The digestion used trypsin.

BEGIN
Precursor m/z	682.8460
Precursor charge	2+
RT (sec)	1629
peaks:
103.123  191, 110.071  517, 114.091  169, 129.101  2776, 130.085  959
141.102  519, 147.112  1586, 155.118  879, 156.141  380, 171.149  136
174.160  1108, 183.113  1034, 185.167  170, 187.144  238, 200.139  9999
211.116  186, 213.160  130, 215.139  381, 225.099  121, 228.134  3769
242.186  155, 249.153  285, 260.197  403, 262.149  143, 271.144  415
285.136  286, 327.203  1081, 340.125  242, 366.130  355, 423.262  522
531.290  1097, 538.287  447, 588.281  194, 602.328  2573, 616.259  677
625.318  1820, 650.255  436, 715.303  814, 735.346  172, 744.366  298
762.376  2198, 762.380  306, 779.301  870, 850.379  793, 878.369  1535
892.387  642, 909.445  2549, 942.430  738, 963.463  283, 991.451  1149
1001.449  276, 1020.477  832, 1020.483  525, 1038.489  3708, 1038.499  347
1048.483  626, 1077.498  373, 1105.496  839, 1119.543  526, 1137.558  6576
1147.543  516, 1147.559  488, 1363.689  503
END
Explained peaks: y1 +K at 147.11; y2 +I at 260.20; y3 +Y at 423.26; y4 +D at 538.29; y5 +S at 625.32; y6 +H at 762.38; y7 +F at 909.45; y8 +E at 1038.49; y9 +V at 1137.56; b2 +NI at 228.13; b3 +V at 327.20; b8 at 942.43; b9 +Y at 1105.50; y1-H2O at 129.10; y1-NH3 at 130.09; y2-H2O at 242.19; y6-H2O at 744.37; y8-H2O at 1020.48; y9-H2O at 1119.54; a2 at 200.14; a9 at 1077.50; int. IV-CO at 185.17; int. IV at 213.16; int. HS at 225.10; int. FH at 285.14; int. HSD at 340.13; int. SDY at 366.13; imm. H at 110.07
Peptide call: NIVEFHSDYIK
Confidence in the match: 0.99
Also possible: none found
Theoretical neutral mass: 1363.6772 Da; Precursor error: +0.2 ppm; Explained intensity: 65%; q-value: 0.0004; Order taken from the database: N1-I2